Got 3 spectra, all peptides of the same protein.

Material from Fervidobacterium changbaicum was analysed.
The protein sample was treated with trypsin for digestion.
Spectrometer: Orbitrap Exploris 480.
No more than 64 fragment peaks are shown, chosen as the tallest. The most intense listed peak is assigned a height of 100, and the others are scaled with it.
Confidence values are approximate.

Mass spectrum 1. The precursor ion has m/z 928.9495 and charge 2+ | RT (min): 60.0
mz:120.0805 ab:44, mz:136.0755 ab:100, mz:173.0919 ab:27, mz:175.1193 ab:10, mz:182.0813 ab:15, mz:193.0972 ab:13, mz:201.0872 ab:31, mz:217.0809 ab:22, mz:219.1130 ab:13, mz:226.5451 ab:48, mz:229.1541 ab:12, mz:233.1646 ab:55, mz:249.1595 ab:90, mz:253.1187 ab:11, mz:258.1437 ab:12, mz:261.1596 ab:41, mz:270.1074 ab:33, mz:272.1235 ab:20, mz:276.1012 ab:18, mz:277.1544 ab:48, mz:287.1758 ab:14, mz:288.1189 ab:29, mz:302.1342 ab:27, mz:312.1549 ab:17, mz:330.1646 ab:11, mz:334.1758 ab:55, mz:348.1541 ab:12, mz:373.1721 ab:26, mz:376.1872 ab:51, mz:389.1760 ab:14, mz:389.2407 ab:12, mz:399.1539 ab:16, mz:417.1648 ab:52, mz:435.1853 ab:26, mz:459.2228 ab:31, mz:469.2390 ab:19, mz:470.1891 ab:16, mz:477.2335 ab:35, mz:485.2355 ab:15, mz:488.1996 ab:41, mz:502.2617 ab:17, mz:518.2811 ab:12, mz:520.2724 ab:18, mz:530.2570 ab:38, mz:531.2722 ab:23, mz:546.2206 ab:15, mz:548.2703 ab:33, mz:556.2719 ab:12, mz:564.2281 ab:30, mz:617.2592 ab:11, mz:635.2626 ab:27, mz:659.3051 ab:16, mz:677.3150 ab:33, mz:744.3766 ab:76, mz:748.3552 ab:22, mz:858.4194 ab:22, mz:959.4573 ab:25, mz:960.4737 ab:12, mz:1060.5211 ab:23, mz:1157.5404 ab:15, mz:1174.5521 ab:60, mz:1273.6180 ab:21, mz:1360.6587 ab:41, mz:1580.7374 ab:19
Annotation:
* 389.2407 = y3 +IEK
* 518.2811 = y4 +E
* 744.3766 = y6 +PE
* 858.4194 = y7 +N
* 959.4573 = y8 +T
* 1060.5211 = y9 +T
* 1174.5521 = y10 +N
* 1273.6180 = y11 +V
* 1360.6587 = y12 +S
* 1580.7374 = y14 +GY
* 277.1544 = b2 +YL
* 334.1758 = b3 +G
* 258.1437 = y2-H2O
* 1157.5404 = y10-NH3
* 249.1595 = a2
* 470.1891 = internal-NPEE
* 136.0755 = immonium Y
Likeliest peptide: YLGYSVNTTNPEEIEK
Confidence: 0.99

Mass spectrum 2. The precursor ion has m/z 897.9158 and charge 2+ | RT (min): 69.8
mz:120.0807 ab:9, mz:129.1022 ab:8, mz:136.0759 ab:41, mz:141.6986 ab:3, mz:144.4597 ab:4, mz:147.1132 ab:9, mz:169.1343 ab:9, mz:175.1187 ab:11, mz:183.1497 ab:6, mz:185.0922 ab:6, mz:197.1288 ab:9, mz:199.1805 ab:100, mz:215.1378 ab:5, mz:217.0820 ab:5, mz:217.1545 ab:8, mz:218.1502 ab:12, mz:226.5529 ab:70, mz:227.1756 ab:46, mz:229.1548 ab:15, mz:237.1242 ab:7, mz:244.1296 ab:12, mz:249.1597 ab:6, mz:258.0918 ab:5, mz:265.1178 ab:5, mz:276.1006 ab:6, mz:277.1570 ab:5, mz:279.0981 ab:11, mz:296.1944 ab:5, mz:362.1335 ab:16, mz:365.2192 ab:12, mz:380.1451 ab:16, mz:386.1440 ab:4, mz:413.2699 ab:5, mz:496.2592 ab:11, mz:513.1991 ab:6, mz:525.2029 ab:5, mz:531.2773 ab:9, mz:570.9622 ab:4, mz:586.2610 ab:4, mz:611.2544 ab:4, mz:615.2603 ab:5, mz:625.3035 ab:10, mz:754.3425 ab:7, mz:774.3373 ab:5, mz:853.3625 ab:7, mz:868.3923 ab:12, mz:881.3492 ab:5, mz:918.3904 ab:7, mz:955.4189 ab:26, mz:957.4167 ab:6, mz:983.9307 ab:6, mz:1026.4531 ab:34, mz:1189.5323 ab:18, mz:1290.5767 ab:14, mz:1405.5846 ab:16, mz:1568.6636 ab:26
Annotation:
* 147.1132 = y1 +K
* 218.1502 = y2 +A
* 365.2192 = y3 +F
* 496.2592 = y4 +M
* 625.3035 = y5 +E
* 754.3425 = y6 +E
* 868.3923 = y7 +N
* 955.4189 = y8 +S
* 1026.4531 = y9 +A
* 1189.5323 = y10 +Y
* 1290.5767 = y11 +T
* 1405.5846 = y12 +D
* 1568.6636 = y13 +Y
* 227.1756 = b2 +II
* 129.1022 = y1-H2O
* 586.2610 = y10-H2O(2+)
* 199.1805 = a2
* 217.0820 = internal-DT
* 237.1242 = internal-TY-CO
* 249.1597 = internal-IY-CO
* 265.1178 = internal-TY
* 277.1570 = internal-IY
* 279.0981 = internal-YD
* 362.1335 = internal-YDT-H2O
* 380.1451 = internal-YDT
* 120.0807 = immonium F
* 136.0759 = immonium Y
Likeliest peptide: IIYDTYASNEEMFAK
Confidence: 0.99

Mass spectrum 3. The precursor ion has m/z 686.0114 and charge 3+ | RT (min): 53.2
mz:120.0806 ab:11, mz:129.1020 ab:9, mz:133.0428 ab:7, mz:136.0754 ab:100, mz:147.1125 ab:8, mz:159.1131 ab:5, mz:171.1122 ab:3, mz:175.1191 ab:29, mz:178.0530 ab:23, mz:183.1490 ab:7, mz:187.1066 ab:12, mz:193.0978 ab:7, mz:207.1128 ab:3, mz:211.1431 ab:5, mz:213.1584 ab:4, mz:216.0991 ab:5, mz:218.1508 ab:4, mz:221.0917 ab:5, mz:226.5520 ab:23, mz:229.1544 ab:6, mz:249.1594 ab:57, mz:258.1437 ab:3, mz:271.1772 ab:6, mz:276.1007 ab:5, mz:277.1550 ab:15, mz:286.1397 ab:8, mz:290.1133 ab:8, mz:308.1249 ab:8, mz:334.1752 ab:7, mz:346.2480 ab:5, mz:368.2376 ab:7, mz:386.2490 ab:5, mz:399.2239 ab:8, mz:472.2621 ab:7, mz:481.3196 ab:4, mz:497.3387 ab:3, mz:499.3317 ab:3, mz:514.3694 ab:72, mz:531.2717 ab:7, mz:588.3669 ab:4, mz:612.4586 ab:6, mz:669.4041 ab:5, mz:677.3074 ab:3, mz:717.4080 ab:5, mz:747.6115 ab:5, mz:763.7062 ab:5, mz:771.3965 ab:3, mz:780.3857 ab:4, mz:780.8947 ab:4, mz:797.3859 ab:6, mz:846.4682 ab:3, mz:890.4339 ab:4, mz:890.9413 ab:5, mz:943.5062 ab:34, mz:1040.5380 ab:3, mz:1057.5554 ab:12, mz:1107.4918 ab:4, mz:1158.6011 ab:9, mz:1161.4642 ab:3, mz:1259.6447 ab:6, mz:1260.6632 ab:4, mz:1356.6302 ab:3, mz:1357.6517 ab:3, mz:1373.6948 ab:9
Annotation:
* 147.1125 = y1 +K
* 218.1508 = y2 +A
* 346.2480 = y3 +K
* 588.3669 = y5 +IE
* 717.4080 = y6 +E
* 846.4682 = y7 +E
* 943.5062 = y8 +P
* 472.2621 = y8(2+)
* 1057.5554 = y9 +N
* 1158.6011 = y10 +T
* 1259.6447 = y11 +T
* 1373.6948 = y12 +N
* 780.3857 = y14(2+) +SV
* 890.4339 = y16(2+) +GY
* 277.1550 = b2 +YL
* 334.1752 = b3 +G
* 797.3859 = b7
* 129.1020 = y1-H2O
* 1040.5380 = y9-NH3
* 771.3965 = y14-H2O(2+)
* 249.1594 = a2
* 159.1131 = internal-SV-CO
* 171.1122 = internal-LG
* 187.1066 = internal-SV
* 193.0978 = internal-GY-CO
* 216.0991 = internal-NT
* 221.0917 = internal-GY
* 258.1437 = internal-EK
* 290.1133 = internal-GYS-H2O
* 308.1249 = internal-GYS
* 136.0754 = immonium Y
* 890.9413 = y16(2+) iso1
Likeliest peptide: YLGYSVNTTNPEEIEKAK
Confidence: 0.99

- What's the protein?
  Spermidine/putrescine ABC transporter substrate-binding protein (CBS1_06005, A0AAE5XCF3).

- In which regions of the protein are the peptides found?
  IIYDTYASNEEMFAK (44-58), YLGYSVNTTNPEEIEK (168-183), YLGYSVNTTNPEEIEKAK (168-185).

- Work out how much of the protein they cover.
  Residue count: 33 covered of 331 total (10%).